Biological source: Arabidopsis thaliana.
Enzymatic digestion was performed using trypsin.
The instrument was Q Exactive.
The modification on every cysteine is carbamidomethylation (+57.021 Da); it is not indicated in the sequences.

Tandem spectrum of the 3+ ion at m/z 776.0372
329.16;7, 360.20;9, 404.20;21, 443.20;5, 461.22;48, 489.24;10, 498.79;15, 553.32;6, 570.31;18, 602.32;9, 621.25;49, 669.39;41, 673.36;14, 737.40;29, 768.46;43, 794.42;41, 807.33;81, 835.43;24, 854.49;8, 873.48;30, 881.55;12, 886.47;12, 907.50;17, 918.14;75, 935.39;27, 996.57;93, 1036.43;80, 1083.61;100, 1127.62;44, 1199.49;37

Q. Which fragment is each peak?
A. 461.22: y4+, 498.79: b10++, 621.25: y5+, 669.39: b7+, 768.46: b8+, 807.33: y6+, 881.55: b9+, 935.39: y7+, 996.57: b10+, 1036.43: y8+, 1127.62: b11+, 1199.49: y9+

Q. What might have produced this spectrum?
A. AAGEKLVVLDMYTQWCGPCK
Certainty: 99%
Other possibilities: none in contention

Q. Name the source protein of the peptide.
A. Thioredoxin F1, chloroplastic (At3g02730, Q9XFH8), residues 84 to 103 (not unique: other genes encoding it, 1).

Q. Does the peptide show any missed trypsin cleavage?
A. No cut occurred after K5, so the count is 1.

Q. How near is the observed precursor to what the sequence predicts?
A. Theoretical m/z 776.0391; mass error -2.5 ppm.

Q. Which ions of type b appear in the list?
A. b7, b8, b9, b10 and b11.